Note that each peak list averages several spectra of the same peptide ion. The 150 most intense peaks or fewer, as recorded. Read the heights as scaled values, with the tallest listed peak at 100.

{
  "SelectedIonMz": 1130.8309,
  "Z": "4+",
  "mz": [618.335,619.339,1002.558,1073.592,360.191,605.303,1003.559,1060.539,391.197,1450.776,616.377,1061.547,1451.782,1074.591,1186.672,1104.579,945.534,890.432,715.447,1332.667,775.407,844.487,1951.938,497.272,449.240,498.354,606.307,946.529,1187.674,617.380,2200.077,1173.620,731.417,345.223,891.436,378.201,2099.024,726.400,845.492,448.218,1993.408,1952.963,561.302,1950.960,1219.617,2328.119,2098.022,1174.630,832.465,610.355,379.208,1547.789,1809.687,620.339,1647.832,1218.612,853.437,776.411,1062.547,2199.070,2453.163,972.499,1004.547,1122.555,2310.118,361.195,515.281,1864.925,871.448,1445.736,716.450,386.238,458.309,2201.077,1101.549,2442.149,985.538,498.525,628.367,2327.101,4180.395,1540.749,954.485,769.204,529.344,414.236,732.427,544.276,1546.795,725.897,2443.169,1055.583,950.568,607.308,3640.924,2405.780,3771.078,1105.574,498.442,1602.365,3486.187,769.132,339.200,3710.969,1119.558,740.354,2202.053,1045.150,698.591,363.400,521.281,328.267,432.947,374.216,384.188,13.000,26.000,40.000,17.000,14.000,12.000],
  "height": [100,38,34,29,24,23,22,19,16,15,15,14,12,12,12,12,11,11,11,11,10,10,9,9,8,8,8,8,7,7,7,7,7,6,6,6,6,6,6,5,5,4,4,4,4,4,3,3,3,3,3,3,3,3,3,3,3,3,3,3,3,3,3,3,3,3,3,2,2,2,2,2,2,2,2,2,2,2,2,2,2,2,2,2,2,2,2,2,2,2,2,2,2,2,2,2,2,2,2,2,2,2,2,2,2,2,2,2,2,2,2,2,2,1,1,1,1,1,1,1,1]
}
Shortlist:
1. AGSATNVGVQILDRTGAELTLDGATFSVQTTLNNGTNTIPFQAR - 0.90
PTMs: none
Cleavages seen: 12 of 43
Order not shown by the fragments: A1-L21, D22-Q29, G35-N37, Q42-R44
Matched peaks:
y3 374.216
y4 521.281
y5 618.335
y6 731.417
y7 832.465
y10 1104.579
y11 1218.612
y12 1332.667
y13 1445.736
y14 1546.795
y15 1647.832
y23 2453.163
b39^2 1951.938
y9-H2O^2 515.281
y10-NH3^2 544.276
y18-H2O^2 972.499
b9-NH3 740.354
y5 13C 619.339
y5 13C2 620.339
y6 13C 732.427
y10 13C 1105.574
y11 13C 1219.617
y14 13C 1547.789

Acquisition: The sample is from Escherichia coli. These are HCD spectra.